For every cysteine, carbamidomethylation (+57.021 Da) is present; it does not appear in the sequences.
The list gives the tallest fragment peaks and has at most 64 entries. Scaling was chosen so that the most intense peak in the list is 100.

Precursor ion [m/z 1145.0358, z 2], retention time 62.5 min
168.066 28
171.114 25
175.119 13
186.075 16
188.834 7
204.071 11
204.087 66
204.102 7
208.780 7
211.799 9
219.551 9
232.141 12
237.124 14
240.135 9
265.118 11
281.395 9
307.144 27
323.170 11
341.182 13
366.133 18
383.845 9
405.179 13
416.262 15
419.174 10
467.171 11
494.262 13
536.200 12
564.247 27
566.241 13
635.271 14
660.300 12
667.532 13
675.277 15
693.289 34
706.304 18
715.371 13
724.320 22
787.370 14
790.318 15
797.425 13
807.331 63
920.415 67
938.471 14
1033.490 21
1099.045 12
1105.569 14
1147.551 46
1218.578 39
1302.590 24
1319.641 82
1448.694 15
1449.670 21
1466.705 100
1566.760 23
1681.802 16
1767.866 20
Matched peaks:
ion	m/z
b(2)+	171.114
internal TY-CO	237.124
b(3)-H2O+	240.135
internal TY	265.118
y(2)+	307.144
b(4)-H2O+	341.182
internal YSD	366.133
y(4)+	564.247
y(5)-H2O+	675.277
y(5)+	693.289
b(7)-H2O+	706.304
b(7)+	724.320
y(6)-NH3+	790.318
y(6)+	807.331
y(7)+	920.415
y(8)+	1033.490
y(9)+	1147.551
y(10)+	1218.578
y(11)-NH3+	1302.590
y(11)+	1319.641
y(12)-H2O+	1448.694
y(12)-NH3+	1449.670
y(12)+	1466.705
ID: VASTYSDVFTANILNEEQCK (prob. 0.99)
Precursor mass error: -2.6 ppm | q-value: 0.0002 | Neutral mass: 2288.057 Da

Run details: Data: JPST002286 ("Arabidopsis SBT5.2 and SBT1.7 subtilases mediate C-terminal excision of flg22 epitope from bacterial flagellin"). Proteins were cut into peptides with trypsin. Tandem mass spectra were obtained on Q Exactive by means of HCD fragmentation.